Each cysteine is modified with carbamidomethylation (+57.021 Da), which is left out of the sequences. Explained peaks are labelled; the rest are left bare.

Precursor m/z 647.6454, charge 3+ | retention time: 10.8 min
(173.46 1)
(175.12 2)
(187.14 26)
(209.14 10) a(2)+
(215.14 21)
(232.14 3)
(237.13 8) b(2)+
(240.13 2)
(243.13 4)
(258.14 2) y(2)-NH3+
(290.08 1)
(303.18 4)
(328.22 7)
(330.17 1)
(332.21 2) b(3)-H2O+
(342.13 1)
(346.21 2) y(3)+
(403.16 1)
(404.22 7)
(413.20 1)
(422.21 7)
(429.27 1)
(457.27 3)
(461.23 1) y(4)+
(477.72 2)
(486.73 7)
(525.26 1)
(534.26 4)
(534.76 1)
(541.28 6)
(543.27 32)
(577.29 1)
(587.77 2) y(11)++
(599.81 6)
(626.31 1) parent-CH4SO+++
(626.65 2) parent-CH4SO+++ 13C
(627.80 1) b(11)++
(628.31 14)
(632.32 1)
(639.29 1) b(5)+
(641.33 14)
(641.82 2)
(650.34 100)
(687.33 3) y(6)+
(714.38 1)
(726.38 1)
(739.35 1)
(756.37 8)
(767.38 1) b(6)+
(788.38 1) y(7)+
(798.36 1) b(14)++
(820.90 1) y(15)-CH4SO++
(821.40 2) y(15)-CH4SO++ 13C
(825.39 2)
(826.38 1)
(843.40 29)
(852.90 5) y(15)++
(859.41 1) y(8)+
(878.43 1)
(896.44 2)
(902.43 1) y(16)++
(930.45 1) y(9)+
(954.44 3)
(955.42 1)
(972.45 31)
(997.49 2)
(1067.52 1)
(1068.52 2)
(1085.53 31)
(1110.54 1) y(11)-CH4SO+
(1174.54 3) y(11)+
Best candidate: HVLCEKPM(ox)AATPEDAQK
Match probability: 90%
Alternative assignments: none close
Molecular formula: C81H133N23O28S2
Theoretical neutral mass: 1939.9132 Da
Precursor error: +0.6 ppm
Intensity explained: 12%
Bond coverage: 10 of 16
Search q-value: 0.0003
Observed mass: 1939.914 Da

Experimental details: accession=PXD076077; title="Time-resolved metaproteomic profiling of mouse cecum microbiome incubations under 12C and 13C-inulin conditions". Enzyme: trypsin. For these measurements the instrument was Orbitrap Fusion and fragmentation was done by HCD.